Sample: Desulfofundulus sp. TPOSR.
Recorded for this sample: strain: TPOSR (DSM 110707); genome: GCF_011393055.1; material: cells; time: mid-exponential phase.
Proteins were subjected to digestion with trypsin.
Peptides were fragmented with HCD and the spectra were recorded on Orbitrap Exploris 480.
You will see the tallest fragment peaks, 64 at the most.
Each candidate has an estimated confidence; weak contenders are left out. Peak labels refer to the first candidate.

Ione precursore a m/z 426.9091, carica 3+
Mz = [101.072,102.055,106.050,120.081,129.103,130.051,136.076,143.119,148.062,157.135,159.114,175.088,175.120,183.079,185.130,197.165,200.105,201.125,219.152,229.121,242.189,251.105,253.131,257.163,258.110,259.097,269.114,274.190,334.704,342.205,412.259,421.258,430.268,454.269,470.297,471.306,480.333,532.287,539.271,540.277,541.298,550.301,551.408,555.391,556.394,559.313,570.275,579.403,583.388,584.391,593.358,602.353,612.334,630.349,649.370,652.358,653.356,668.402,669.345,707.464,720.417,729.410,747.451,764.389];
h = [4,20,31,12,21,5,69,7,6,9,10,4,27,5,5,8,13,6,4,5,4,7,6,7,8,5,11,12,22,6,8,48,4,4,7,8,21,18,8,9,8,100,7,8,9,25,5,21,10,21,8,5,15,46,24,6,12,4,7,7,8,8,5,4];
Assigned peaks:
175.120 y1
274.190 y2
421.258 y3
550.301 y4
649.370 y5
430.268 b4
559.313 b5
630.349 b6
257.163 y2-17
532.287 y4-18
412.259 b4-18
541.298 b5-18
612.334 b6-18
602.353 a6
201.125 internal TV
229.121 internal VE
102.055 Imm-E
120.081 Imm-F
Suggested sequence: KTVTEAVEFVR [99%]
Molecular formula: C57H95N15O18
Monoisotopic mass: 1277.6980 Da
Error: +5.9 ppm
Matched intensity: 45%
Bond coverage: 7 of 10
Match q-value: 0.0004
Neutral mass: 1277.705 Da